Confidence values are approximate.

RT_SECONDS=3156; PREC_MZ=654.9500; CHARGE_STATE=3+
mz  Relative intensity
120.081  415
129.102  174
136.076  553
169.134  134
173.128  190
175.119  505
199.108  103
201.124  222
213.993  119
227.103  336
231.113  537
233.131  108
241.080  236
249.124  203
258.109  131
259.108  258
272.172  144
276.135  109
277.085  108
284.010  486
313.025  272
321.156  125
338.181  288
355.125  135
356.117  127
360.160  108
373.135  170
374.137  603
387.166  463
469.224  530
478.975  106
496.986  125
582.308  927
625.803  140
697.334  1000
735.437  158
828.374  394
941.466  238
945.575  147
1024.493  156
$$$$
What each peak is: {"y1 +R": 175.12, "y2 +Y": 338.18, "y3 +M": 469.22, "y4 +L": 582.31, "y5 +D": 697.33, "y6 +M": 828.37, "y7 +L": 941.47, "y2-NH3": 321.16, "y8-CH4SO": 1024.49, "b2-H2O": 259.11, "b3-H2O": 387.17, "a2": 249.12, "internal PE-CO": 199.11, "internal PE": 227.10, "internal QE": 258.11, "internal FQ": 276.14, "internal EM[Oxidation]": 277.09, "internal QED-H2O": 355.13, "internal LMD": 360.16, "internal QED": 373.14, "internal PEM[Oxidation]": 374.14, "immonium F": 120.08, "immonium Y": 136.08}
Top candidate: EFQEDPEM[Oxidation]LMDLMYR (confidence 0.99)
Molecular formula: C84H127N19O29S3 | Matched intensity: 70% | Bonds covered: 7 of 14 | Measured neutral mass: 1961.828 Da

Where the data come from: Source organism: Homo sapiens. Cleavage enzyme: trypsin. Fragment ions were generated by HCD.